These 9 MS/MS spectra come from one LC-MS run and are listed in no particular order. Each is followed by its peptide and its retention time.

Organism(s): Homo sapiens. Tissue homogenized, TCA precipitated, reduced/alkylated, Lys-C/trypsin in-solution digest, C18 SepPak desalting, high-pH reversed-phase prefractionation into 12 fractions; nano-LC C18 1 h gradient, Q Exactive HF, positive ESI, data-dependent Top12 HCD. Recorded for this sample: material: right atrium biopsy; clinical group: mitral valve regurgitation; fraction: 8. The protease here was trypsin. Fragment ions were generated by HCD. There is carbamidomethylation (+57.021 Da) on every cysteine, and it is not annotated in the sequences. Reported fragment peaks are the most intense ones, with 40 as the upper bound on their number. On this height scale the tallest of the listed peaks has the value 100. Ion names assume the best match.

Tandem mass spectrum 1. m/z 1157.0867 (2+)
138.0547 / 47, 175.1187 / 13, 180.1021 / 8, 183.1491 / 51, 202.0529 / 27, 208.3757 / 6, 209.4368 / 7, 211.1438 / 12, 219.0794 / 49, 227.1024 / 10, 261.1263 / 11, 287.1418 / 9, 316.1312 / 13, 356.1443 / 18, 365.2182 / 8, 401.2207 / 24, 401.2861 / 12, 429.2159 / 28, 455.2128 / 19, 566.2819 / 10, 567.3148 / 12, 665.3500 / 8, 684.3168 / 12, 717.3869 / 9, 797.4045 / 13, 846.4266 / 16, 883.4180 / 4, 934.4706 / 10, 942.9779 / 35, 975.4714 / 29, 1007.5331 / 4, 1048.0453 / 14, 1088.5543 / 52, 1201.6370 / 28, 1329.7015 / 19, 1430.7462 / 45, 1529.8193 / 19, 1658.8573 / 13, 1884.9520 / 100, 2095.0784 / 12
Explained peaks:
175.1187,y1 +R
401.2861,y3 +LI
717.3869,y6 +NSD
846.4266,y7 +E
975.4714,y8 +E
1088.5543,y9 +L
1201.6370,y10 +I
1329.7015,y11 +Q
665.3500,y11^2
1430.7462,y12 +T
1529.8193,y13 +V
1658.8573,y14 +E
1884.9520,y16 +PE
942.9779,y16^2
2095.0784,y18 +PL
1048.0453,y18^2
219.0794,b2 +AM[+15.9949]
316.1312,b3 +P
429.2159,b4 +L
883.4180,b8
934.4706,y16-NH3^2
365.2182,b4-CH4SO
401.2207,a4
183.1491,int(PL-CO)
211.1438,int(PL)
227.1024,int(PE)
356.1443,int(PEE)
455.2128,int(PEEV)
566.2819,int(PLPEE)
684.3168,int(PEEVTQ)
Plausible peptides:
#1 AM[+15.9949]PLPEEVTQILEENSDLIR, almost certain, 99%
RT: 56.9 min

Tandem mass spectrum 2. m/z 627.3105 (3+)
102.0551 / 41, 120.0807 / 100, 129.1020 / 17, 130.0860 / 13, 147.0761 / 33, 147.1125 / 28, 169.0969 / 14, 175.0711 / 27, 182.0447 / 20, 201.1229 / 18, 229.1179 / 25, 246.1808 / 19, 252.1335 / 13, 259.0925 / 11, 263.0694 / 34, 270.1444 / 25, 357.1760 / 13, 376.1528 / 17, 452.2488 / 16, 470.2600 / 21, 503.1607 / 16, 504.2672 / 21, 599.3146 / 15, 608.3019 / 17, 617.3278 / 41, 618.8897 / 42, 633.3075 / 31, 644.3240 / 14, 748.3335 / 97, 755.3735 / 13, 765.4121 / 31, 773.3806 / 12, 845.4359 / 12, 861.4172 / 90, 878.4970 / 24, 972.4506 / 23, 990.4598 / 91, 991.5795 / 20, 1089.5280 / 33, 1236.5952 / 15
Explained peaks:
147.1125,y1 +K
246.1808,y2 +V
504.2672,y4 +EE
633.3075,y5 +E
748.3335,y6 +D
861.4172,y7 +L
990.4598,y8 +E
1089.5280,y9 +V
1236.5952,y10 +F
175.0711,b2 +SS
644.3240,b7
129.1020,y1-H2O
130.0860,y1-NH3
972.4506,y8-H2O
773.3806,b8-H2O
147.0761,a2
169.0969,int(PA)
201.1229,int(SL)
229.1179,int(VE)
252.1335,int(PAT-H2O)
259.0925,int(EE)
270.1444,int(PAT)
357.1760,int(SPAT)
470.2600,int(PATSL)
503.1607,int(DEEE)
617.3278,int(PATSLF)
102.0551,imm E
120.0807,imm F
Plausible peptides:
#1 SSPATSLFVELDEEEVK, almost certain, 99%
RT: 53.8 min

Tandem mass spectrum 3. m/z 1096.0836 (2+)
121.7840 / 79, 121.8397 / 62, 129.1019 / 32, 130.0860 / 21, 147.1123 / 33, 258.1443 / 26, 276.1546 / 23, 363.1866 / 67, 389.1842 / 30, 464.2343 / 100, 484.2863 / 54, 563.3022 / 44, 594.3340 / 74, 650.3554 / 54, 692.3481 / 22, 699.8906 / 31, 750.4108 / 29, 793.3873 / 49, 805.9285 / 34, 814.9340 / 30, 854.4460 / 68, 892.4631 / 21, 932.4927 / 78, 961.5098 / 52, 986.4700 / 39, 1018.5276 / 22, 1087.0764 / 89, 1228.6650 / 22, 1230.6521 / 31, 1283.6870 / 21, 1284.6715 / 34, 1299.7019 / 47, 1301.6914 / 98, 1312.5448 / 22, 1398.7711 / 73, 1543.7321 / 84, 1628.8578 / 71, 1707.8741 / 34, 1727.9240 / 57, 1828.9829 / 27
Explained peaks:
147.1123,y1 +K
276.1546,y2 +E
363.1866,y3 +S
464.2343,y4 +T
563.3022,y5 +V
692.3481,y6 +E
793.3873,y7 +T
892.4631,y8 +V
1230.6521,y12
1707.8741,y17
854.4460,y17^2
932.4927,y18^2 +R
484.2863,b4
961.5098,b9
1018.5276,b10 +G
1228.6650,b12 +PL
1299.7019,b13 +A
650.3554,b13^2
1398.7711,b14 +V
699.8906,b14^2
750.4108,b15^2 +T
1628.8578,b16 +E
814.9340,b16^2
1727.9240,b17 +V
1828.9829,b18 +T
129.1019,y1-H2O
130.0860,y1-NH3
258.1443,y2-H2O
1087.0764,p-H2O^2
Plausible peptides:
#1 VLDRPGPPEGPLAVTEVTSEK, almost certain, 99%
RT: 41.1 min

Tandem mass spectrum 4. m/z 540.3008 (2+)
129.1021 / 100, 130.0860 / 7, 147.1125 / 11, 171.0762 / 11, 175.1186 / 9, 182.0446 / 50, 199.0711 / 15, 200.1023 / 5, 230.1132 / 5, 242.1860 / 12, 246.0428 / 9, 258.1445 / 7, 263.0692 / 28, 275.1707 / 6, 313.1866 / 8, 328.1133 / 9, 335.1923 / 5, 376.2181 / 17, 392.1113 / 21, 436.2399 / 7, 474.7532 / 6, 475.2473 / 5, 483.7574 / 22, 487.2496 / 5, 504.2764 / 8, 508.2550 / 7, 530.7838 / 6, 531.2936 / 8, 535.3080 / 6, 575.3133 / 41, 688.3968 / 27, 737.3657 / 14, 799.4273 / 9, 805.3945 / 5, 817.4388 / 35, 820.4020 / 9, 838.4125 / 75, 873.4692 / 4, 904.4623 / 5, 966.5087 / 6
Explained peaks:
147.1125,y1 +K
335.1923,y3 +ST
436.2399,y4 +T
535.3080,y5 +V
737.3657,y7 +SD
838.4125,y8 +T
966.5087,y9 +K
483.7574,y9^2
242.1860,b2 +IK
129.1021,y1-H2O
130.0860,y1-NH3
820.4020,y8-H2O
474.7532,y9-H2O^2
475.2473,y9-NH3^2
531.2936,p-H2O^2
Plausible peptides:
#1 IKTSDVTSTK, almost certain, 99%
Another precursor seems to contribute: DM[+15.9949]EIAQTQK/2 at m/z 540.25, with b2 263.0692, y2 275.1707, y3 376.2181, b3 392.1113, y4 504.2764, y5 575.3133, y6 688.3968, y7 817.4388
RT: 9.5 min

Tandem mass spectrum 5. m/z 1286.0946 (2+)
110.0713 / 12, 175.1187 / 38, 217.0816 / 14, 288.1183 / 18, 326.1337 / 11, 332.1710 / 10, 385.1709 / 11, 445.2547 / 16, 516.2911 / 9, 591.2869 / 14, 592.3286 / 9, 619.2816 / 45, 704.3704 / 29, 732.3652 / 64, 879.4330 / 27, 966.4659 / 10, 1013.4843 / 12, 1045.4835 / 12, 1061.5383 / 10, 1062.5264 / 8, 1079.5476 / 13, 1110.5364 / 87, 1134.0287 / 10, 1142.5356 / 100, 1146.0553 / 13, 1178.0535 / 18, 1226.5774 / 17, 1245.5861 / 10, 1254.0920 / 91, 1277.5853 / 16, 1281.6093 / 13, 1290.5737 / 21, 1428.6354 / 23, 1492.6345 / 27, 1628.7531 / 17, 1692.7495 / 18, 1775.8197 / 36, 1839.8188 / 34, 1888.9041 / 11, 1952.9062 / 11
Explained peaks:
175.1187,y1 +R
1290.5737,y10
1492.6345,y12 +SD
1692.7495,y14 +SI
1839.8188,y15 +F
1952.9062,y16 +I
1045.4835,y17^2 +H
1142.5356,y19^2 +PP
1178.0535,y20^2 +A
217.0816,b2 +SE
288.1183,b3 +A
385.1709,b4 +P
619.2816,b6 +PH
732.3652,b7 +I
879.4330,b8 +F
966.4659,b9 +S
1079.5476,b10 +I
1281.6093,b12 +SD
1226.5774,y10-CH4SO
1428.6354,y12-CH4SO
1628.7531,y14-CH4SO
1775.8197,y15-CH4SO
1888.9041,y16-CH4SO
1013.4843,y17-CH4SO^2
1110.5364,y19-CH4SO^2
1134.0287,y19-NH3^2
1146.0553,y20-CH4SO^2
1061.5383,b10-H2O
591.2869,a6
704.3704,a7
1254.0920,p-CH4SO^2
1277.5853,p-NH3^2
332.1710,int(PPH)
445.2547,int(PPHI)
110.0713,imm H
Plausible peptides:
#1 SEAPPHIFSISDNAYQYM[+15.9949]LTDR, almost certain, 99%
RT: 50.4 min

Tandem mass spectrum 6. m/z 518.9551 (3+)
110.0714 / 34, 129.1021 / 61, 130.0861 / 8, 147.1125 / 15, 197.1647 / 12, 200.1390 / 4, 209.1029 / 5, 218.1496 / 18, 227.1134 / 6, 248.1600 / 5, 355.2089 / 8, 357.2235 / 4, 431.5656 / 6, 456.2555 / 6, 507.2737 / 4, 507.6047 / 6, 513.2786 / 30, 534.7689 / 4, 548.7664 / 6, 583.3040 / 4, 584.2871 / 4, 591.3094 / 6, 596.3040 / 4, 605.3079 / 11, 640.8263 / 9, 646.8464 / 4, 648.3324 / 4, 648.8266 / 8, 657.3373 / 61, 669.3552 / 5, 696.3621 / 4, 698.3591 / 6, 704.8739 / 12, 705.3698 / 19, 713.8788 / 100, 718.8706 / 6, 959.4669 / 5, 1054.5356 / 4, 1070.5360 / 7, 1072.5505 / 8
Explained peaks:
147.1125,y1 +K
218.1496,y2 +A
355.2089,y3 +H
456.2555,y4 +T
698.3591,y6 +NQ
1070.5360,y9 +PFQ
657.3373,y11^2 +SR
713.8788,y12^2 +L
669.3552,b11^2
704.8739,b12^2 +A
129.1021,y1-H2O
130.0861,y1-NH3
200.1390,y2-H2O
605.3079,y10-NH3^2
648.3324,y11-H2O^2
648.8266,y11-NH3^2
705.3698,y12-NH3^2
696.3621,b12-NH3^2
513.2786,p-NH3^3
209.1029,int(HA)
357.2235,int(LSR)
110.0714,imm H
Plausible peptides:
#1 KLSRPFQNQTHAK, almost certain, 99%
RT: 8.4 min

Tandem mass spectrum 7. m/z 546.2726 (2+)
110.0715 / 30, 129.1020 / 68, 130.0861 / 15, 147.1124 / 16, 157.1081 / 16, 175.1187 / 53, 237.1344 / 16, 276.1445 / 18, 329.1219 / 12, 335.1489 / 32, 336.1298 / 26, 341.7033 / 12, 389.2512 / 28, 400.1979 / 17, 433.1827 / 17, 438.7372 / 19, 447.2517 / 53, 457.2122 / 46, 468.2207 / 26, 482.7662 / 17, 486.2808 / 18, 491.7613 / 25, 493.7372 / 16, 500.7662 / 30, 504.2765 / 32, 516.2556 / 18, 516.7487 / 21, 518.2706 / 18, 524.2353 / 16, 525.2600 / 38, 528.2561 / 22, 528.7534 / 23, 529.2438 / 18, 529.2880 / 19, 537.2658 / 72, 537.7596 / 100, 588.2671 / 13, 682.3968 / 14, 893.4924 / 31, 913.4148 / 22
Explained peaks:
175.1187,y1 +R
389.2512,y3 +LT
504.2765,y4 +D
468.2207,y7^2 +RCD
588.2671,b4
157.1081,y1-H2O
537.2658,p-H2O^2
537.7596,p-NH3^2
Plausible peptides:
#1 RRCDDLTR, almost certain, 98%
RT: 5.5 min

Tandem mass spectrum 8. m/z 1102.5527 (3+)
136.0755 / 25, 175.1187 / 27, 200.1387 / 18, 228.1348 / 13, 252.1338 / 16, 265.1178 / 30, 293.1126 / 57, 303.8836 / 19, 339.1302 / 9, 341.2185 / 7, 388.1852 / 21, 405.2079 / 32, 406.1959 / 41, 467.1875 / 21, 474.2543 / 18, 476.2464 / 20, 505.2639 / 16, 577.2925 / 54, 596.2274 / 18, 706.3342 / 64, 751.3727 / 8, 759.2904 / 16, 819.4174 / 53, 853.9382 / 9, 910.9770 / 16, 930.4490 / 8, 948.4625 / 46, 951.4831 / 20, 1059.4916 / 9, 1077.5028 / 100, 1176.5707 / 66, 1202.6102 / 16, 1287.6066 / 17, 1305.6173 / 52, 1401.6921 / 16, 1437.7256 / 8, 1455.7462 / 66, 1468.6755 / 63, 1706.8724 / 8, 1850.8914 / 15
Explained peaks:
175.1187,y1 +R
405.2079,y3 +TE
476.2464,y4 +A
577.2925,y5 +T
706.3342,y6 +E
819.4174,y7 +L
948.4625,y8 +E
1077.5028,y9 +E
1176.5707,y10 +V
1305.6173,y11 +E
1468.6755,y12 +Y
1850.8914,y16
293.1126,b2 +EY
406.1959,b3 +L
505.2639,b4 +V
1455.7462,b13
930.4490,y8-H2O
1059.4916,y9-H2O
1287.6066,y11-H2O
388.1852,b3-H2O
1437.7256,b13-H2O
1706.8724,b16-H2O
853.9382,b16-H2O^2
910.9770,b17-NH3^2
265.1178,a2
200.1387,int(IN-CO)
228.1348,int(IN)
341.2185,int(LIN)
136.0755,imm Y
Plausible peptides:
#1 EYLVSLINAHSLDPATLYEVEELETATER, almost certain, 99%
RT: 56.5 min

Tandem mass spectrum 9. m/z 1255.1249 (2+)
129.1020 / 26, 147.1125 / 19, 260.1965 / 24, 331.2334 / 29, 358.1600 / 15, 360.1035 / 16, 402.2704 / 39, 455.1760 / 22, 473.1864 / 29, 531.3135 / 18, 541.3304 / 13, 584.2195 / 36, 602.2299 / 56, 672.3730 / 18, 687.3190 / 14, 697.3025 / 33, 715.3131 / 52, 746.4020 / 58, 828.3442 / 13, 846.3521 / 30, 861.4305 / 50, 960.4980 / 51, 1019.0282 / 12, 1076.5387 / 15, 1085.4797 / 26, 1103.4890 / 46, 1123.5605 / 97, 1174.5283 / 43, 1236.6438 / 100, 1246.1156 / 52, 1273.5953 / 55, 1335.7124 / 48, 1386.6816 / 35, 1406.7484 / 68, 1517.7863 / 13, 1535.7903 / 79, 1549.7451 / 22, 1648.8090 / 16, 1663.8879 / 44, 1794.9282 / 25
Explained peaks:
147.1125,y1 +K
260.1965,y2 +L
331.2334,y3 +A
402.2704,y4 +A
531.3135,y5 +E
746.4020,y7 +SQ
861.4305,y8 +D
960.4980,y9 +V
1123.5605,y10 +Y
1236.6438,y11 +L
1335.7124,y12 +V
1406.7484,y13 +A
1535.7903,y14 +E
1663.8879,y15 +K
1794.9282,y16 +M
1019.0282,y18^2 +EL
1076.5387,y19^2 +D
358.1600,b3 +ELD
473.1864,b4 +D
602.2299,b5 +E
715.3131,b6 +L
846.3521,b7 +M
1103.4890,b9 +KE
1174.5283,b10 +A
1273.5953,b11 +V
1386.6816,b12 +L
1549.7451,b13 +Y
1648.8090,b14 +V
129.1020,y1-H2O
1517.7863,y14-H2O
455.1760,b4-H2O
584.2195,b5-H2O
697.3025,b6-H2O
828.3442,b7-H2O
1085.4797,b9-H2O
687.3190,a6
1246.1156,p-H2O^2
360.1035,int(DDE)
Plausible peptides:
#1 ELDDELMKEAVLYVDSQEAALK, almost certain, 99%
RT: 56.9 min